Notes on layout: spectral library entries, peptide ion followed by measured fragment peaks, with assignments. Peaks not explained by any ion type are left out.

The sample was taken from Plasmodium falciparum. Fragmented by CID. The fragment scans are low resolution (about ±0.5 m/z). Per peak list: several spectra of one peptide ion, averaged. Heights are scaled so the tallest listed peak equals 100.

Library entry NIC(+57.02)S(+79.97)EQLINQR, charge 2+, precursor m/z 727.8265
303.1 -> I=8 "y2"
417.2 -> I=100 "y3"
418.3 -> I=13 "y3 M+1"
530.4 -> I=20 "y4"
531.3 -> I=8 "y4 M+1"
586.1 -> I=5 "b5-H3PO4"
614.3 -> I=18 "y9++"
643.5 -> I=21 "y5"
644.5 -> I=9 "y5 M+1"
771.3 -> I=11 "y6"
812.1 -> I=13 "b6"
908.2 -> I=5 "b7-NH3"
925.2 -> I=9 "b7"
940.4 -> I=17 "b8-H3PO4"
941.4 -> I=12 "b8-H3PO4 M+1"
1021.4 -> I=19 "b8-NH3"
1022.4 -> I=3 "b8-NH3 M+1"
1038.3 -> I=34 "b8"
1039.5 -> I=20 "b8 M+1"
1067.4 -> I=7 "y8"
1068.6 -> I=3 "y8 M+1"
1129.4 -> I=3 "y9-H3PO4"
1152.5 -> I=4 "b9"
1153.5 -> I=3 "b9 M+1"
Estimated probability: 99%

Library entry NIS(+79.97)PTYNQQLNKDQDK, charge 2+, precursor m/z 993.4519
747.5 -> I=2 "y6"
796.5 -> I=12 "y13++"
831.3 -> I=14 "y14-H3PO4++"
936.7 -> I=24 "y15++"
944.8 -> I=100 "parent-H3PO4++"
1230.6 -> I=2 "y10"
1231.6 -> I=2 "y10 M+1"
Estimated probability: 90%
Also possible: NISPT(+79.97)YNQQLNKDQDK | 5%